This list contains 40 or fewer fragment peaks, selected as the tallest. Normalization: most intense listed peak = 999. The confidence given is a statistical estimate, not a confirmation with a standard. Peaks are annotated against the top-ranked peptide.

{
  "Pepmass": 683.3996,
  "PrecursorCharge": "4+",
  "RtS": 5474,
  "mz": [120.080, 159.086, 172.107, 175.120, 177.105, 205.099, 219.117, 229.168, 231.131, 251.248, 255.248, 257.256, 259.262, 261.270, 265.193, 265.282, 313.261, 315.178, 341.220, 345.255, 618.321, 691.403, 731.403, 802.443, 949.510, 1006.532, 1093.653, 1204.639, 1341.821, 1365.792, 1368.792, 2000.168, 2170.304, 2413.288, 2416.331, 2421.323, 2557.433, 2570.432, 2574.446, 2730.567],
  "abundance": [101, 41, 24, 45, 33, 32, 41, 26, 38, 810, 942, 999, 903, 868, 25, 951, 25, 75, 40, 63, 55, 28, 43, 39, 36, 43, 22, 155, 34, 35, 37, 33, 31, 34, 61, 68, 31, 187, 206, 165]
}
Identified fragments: y1 +R at 175.120; y6 at 618.321; y7 +L at 731.403; y8 +A at 802.443; y9 +F at 949.510; y10 +G at 1006.532; y12 +PT at 1204.639; b10 at 2000.168; b12 +LG at 2170.304; parent++ at 1365.792; parent at 2730.567; immonium F at 120.080
Sequences that fit: {"[TMTpro]-DK[TMTpro]QNK[TMTpro]PTGFALGSIEGR": "highly likely, 90%"}
Mods: a TMTpro tag on the N-terminus, a TMTpro tag on K2 and a TMTpro tag on K5 | Precursor mass error: +1.7 ppm | Explained intensity: 11% | Cleavages seen: 8 of 16 | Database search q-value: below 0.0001 | From protein: mRNA export factor (Rae1, G3HBL0) | Position in protein: 223-239 | Species: Cricetulus griseus

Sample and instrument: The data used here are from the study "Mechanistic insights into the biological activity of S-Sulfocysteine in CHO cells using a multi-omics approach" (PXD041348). Sample source (organism): Cricetulus griseus. Experimental condition: run type: fraction series; strain: CHO-K1 GS; material: cells; extract: tryptic peptides, high pH reversed-phase fraction; fraction: fraction 4. The peptides result from digestion with trypsin. Data acquired on timsTOF Pro.